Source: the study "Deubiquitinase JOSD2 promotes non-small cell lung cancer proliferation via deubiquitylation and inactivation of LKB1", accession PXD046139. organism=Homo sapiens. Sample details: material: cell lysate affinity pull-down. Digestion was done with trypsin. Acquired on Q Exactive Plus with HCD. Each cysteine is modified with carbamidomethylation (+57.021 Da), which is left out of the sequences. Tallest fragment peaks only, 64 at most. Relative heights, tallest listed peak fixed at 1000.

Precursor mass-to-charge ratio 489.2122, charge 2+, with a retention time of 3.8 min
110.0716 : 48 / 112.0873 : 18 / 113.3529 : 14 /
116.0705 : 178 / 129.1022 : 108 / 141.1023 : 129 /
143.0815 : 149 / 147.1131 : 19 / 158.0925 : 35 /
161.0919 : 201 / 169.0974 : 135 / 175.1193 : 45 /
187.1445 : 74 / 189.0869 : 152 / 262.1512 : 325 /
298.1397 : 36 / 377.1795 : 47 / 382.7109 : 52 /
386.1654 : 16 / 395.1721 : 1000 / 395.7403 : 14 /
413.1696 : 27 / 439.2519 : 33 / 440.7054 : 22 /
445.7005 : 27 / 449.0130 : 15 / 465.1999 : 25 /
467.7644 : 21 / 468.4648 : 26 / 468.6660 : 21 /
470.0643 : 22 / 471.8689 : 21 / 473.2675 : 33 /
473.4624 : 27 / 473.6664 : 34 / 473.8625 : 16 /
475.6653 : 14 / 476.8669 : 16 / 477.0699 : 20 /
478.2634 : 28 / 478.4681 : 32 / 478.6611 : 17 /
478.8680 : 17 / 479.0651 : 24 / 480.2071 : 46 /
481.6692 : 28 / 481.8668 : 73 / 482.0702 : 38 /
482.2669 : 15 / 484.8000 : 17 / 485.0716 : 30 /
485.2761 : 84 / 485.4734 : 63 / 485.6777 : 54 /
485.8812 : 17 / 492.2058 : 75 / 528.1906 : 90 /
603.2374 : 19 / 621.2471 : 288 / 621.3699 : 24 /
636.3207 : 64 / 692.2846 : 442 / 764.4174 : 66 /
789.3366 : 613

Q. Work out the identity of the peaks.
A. 112.0873 imm R-NH3, 141.1023 internal PA-CO, 158.0925 y1-NH3, 161.0919 a2, 169.0974 internal PA, 175.1193 y1, 189.0869 b2, 262.1512 y2, 298.1397 internal PAE, 377.1795 y3, 386.1654 y7-H2O 2+, 395.1721 y7 2+, 413.1696 internal PAED, 445.7005 y8 2+, 480.2071 precursor-H2O 2+, 492.2058 y4, 528.1906 internal PAEDD, 603.2374 y5-H2O, 621.2471 y5, 692.2846 y6, 789.3366 y7

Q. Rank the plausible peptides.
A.
  STPAEDDSR [firm, 99%]

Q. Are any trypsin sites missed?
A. It has none.

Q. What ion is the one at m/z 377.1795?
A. m/z 377.1795: y3, the last 3 residues (DSR), charge 1+.